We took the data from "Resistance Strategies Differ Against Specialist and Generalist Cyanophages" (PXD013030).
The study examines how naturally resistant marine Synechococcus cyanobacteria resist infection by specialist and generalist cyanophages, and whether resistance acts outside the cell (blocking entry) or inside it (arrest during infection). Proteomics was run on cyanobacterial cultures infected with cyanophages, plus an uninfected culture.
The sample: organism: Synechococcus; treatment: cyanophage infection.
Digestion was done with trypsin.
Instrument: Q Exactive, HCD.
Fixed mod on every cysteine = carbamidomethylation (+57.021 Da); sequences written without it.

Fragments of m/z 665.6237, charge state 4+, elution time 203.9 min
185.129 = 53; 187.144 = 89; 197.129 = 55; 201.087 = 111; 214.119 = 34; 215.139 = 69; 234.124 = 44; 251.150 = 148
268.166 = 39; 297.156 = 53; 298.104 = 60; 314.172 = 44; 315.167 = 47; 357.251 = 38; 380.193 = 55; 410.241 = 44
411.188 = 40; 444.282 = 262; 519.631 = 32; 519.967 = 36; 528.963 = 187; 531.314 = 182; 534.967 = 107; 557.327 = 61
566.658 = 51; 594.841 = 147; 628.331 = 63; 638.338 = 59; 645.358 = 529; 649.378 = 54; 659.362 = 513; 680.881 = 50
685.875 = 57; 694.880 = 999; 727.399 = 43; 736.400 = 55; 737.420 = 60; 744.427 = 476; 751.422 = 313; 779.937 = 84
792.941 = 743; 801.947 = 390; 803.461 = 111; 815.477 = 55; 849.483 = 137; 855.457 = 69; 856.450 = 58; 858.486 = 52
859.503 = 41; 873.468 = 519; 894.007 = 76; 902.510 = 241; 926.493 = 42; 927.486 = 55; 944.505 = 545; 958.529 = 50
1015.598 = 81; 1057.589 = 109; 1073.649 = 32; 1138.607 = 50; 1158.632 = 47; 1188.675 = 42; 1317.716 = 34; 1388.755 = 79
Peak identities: 185.129 = internal AL; 187.144 = internal LT-CO; 197.129 = internal LT-H2O; 201.087 = internal EA; 214.119 = internal VN; 215.139 = internal LT; 251.150 = b2; 314.172 = internal EAL; 380.193 = b3; 444.282 = y4; 531.314 = y5; 534.967 = b14³⁺; 594.841 = b10²⁺; 628.331 = y6-NH3; 645.358 = y6; 649.378 = b5; 659.362 = b11²⁺; 685.875 = b12-H2O²⁺; 694.880 = b12²⁺; 727.399 = y7-NH3; 736.400 = y14²⁺; 744.427 = y7; 751.422 = b13²⁺; 792.941 = b14-H2O²⁺; 801.947 = b14²⁺; 849.483 = b15-H2O²⁺; 855.457 = y8-H2O; 858.486 = b15²⁺; 873.468 = y8; 894.007 = b16²⁺; 926.493 = y9-H2O; 927.486 = y9-NH3; 944.505 = y9; 958.529 = b17²⁺; 1057.589 = y10; 1073.649 = b9; 1158.632 = y11; 1188.675 = b10; 1317.716 = b11; 1388.755 = b12
Best match: IHELRPLTLDEALTLAEVNSPSLK (confidence 99%)
PTMs: none
Chemical formula: C118H199N31O38
Calculated mass: 2658.4592 Da
Mass error: +2.4 ppm
Matched intensity: 82%
Order taken from the database: I1-H2, L4-R5, P6-L9, P21-K24